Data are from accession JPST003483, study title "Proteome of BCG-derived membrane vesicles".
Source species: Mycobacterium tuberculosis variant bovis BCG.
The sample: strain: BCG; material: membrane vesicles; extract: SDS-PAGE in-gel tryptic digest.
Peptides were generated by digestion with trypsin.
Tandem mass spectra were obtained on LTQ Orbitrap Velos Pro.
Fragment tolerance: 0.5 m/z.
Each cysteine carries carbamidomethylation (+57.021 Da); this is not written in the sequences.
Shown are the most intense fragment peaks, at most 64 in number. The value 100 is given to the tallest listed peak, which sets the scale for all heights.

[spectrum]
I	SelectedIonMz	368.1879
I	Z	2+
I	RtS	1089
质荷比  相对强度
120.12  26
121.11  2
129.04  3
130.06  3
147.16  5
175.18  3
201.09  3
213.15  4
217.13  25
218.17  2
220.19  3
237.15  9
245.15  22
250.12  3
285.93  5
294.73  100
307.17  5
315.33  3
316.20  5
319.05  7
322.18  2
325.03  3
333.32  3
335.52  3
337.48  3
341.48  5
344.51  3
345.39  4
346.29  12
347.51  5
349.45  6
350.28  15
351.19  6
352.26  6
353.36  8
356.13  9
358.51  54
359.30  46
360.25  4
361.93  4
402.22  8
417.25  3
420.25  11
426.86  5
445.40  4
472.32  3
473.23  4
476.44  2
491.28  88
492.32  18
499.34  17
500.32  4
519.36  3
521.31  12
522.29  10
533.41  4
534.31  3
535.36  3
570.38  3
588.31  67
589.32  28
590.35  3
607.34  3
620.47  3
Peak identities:
y1: 147.16
a2: 217.13
y5-H2O^2: 237.15
b2: 245.15
y6^2: 294.73
b3: 316.20
y4-H2O: 402.22
b4: 417.25
y4: 420.25
y5-H2O: 473.23
y5: 491.28
y5 13C: 492.32
y6-H2O: 570.38
y6: 588.31
b6: 589.32
b6 13C: 590.35
Putative peptide: FPATGDK (95%)
Monoisotopic mass: 734.3599 Da; Error: +1.8 ppm; Bonds covered: 5 of 6; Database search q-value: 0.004; Protein: Serine protease Hip1 (hip1, P9WHR3); Protein positions: 94-100; Organism: Mycobacterium tuberculosis; Precursor neutral mass: 734.361 Da